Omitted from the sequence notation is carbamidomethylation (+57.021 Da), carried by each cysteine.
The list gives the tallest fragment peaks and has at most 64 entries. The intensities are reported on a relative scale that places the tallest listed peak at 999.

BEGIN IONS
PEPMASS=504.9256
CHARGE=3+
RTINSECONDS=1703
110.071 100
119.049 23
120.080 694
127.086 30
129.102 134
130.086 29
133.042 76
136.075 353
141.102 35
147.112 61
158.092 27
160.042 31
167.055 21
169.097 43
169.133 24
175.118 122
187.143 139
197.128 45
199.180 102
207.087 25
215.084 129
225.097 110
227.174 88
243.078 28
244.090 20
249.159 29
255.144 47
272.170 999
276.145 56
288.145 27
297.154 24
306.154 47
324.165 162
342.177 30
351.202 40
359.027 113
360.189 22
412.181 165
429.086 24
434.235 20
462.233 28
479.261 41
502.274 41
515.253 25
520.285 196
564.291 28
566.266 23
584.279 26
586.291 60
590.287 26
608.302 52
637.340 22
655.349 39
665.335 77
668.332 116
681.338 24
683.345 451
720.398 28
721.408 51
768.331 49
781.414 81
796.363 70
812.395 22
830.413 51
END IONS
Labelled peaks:
ion	m/z
y1 +R	175.118
y2 +P	272.170
y4 +QD	515.253
y5 +A	586.291
b2 +HS	225.097
b3 +V	324.165
b5 +PV	520.285
b6 +Y	683.345
b6^2	342.177
b7 +F	830.413
y1-NH3	158.092
y2-NH3	255.144
b2-H2O	207.087
b3-H2O	306.154
b5-H2O	502.274
b6-H2O	665.335
b7-H2O	812.395
a6	655.349
internal PA-CO	141.102
internal PA	169.097
internal VP-CO	169.133
internal VP	197.128
internal QD	244.090
internal PAQ	297.154
internal PVY	360.189
internal PAQD	412.181
imm(H)	110.071
imm(F)	120.080
imm(Y)	136.075
Rank 1: HSVPVYFPAQDPR
ID confidence: 99%
Mods: none
Chemical formula: C70H101N19O19
Precursor error: +1.9 ppm
Explained intensity: 68%
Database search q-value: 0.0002
Neutral mass: 1511.755 Da

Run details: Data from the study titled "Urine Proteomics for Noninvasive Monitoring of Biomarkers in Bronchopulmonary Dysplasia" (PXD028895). The sample is from Homo sapiens. Sample details: material: urine; time: within 72 hours of birth; extract: MStern Blotting tryptic digest. The peptides come from proteins digested with trypsin. Mass spectrometer Q Exactive, fragmentation HCD.